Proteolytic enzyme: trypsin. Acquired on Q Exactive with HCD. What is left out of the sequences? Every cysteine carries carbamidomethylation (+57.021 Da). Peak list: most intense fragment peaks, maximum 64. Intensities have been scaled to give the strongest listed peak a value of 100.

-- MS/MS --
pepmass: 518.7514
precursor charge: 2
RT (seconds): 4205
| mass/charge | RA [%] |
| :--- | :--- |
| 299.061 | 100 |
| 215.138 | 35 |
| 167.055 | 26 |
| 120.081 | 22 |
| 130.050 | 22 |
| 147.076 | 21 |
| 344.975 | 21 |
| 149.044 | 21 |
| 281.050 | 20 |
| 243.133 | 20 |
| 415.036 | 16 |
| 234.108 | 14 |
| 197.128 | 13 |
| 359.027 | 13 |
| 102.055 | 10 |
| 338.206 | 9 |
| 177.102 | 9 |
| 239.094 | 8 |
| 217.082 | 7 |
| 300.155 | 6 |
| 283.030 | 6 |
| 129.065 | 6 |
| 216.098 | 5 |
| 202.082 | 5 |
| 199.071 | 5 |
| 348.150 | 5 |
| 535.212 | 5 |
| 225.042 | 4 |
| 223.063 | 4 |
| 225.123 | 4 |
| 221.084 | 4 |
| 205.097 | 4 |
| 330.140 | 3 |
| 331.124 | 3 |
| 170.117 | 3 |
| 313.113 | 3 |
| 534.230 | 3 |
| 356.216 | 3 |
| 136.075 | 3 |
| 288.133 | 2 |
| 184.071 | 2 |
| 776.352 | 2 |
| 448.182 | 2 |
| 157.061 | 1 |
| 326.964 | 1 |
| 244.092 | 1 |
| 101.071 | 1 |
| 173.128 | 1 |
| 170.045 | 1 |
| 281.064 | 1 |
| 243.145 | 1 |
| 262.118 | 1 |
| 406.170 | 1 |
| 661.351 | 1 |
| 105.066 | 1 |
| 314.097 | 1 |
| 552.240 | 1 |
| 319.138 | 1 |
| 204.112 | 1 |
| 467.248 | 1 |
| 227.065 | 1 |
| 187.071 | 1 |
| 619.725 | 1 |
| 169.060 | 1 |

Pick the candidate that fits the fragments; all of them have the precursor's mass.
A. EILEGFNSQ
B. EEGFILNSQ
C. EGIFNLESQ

Answer: A
Count the b and y ions that match: 6 for A, 3 for B and 4 for C.

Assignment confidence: 99%
Identified fragments:
mz,ion
101.07,Imm-Q
102.06,a1
120.08,Imm-F
129.07,y1-H2O
130.05,y1-NH3
147.08,y1
215.14,a2
216.10,y2-H2O
217.08,y2-NH3
225.12,b2-H2O
234.11,y2
243.13,b2
300.16,internal LEG
319.14,internal GFN
330.14,y3-H2O
331.12,y3-NH3
338.21,b3-H2O
348.15,y3
356.22,b3
406.17,internal GFNS
448.18,internal EGFN
467.25,b4-H2O
534.23,y5-H2O
535.21,y5-NH3
552.24,y5
776.35,y7-H2O